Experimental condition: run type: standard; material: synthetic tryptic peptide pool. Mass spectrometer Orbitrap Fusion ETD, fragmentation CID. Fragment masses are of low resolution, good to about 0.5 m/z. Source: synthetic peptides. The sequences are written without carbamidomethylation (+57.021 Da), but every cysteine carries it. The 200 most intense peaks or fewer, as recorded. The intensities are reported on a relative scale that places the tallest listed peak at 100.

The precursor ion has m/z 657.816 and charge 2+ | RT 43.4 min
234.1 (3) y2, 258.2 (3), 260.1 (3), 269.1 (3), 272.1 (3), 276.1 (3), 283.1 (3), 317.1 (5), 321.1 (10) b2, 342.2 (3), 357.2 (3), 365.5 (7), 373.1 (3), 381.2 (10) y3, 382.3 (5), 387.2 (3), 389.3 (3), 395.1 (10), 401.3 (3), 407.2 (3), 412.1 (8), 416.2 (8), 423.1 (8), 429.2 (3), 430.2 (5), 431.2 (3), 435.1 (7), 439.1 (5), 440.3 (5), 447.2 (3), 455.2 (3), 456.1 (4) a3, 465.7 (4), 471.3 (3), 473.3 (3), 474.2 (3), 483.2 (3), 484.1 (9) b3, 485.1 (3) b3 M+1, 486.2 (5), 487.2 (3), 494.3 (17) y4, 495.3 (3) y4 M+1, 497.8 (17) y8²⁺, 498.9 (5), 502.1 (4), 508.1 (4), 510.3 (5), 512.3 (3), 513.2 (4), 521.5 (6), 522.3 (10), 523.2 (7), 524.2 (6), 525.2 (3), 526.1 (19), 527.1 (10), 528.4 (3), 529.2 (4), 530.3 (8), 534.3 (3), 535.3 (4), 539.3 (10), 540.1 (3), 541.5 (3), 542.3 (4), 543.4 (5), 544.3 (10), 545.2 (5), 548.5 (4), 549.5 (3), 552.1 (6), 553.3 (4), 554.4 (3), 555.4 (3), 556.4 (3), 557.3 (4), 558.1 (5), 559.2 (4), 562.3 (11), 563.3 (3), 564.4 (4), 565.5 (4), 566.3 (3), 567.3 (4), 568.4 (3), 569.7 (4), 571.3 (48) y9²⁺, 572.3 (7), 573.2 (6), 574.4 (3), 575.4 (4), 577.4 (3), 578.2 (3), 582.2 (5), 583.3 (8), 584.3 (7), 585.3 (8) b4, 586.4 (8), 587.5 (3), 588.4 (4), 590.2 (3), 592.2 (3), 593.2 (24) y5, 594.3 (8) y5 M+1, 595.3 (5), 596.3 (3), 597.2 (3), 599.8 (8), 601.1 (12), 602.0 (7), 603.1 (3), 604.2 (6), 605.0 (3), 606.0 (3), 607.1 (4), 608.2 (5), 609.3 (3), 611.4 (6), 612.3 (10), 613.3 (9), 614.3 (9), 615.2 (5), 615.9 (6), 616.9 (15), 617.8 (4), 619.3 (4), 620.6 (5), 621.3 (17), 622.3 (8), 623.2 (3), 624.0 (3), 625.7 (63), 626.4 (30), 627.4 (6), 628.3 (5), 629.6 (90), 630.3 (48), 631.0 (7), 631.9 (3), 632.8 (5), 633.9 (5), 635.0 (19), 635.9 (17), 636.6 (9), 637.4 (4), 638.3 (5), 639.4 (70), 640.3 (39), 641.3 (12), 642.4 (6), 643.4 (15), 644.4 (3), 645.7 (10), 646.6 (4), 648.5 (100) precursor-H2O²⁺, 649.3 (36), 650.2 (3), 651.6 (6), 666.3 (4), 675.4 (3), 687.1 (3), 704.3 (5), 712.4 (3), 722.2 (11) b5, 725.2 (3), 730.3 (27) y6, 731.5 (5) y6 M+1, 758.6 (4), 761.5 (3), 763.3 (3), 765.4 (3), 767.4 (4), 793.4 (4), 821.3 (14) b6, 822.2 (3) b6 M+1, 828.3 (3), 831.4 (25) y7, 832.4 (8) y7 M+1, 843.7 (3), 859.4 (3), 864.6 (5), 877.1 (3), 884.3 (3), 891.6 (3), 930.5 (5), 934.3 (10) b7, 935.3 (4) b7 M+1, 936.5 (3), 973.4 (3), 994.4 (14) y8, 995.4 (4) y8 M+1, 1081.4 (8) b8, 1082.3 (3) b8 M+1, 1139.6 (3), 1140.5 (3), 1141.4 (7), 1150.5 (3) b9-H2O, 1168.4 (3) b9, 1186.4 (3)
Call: (+42.01)-MFYTHVLM(+15.99)SK
Confidence in the match: 0.99
Modifications: acetylation on the N-terminus and oxidation on M8; Formula: C60H91N13O16S2; Explained intensity: 25%; Bond coverage: 9 of 9; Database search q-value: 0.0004; Stretches of unproven order: none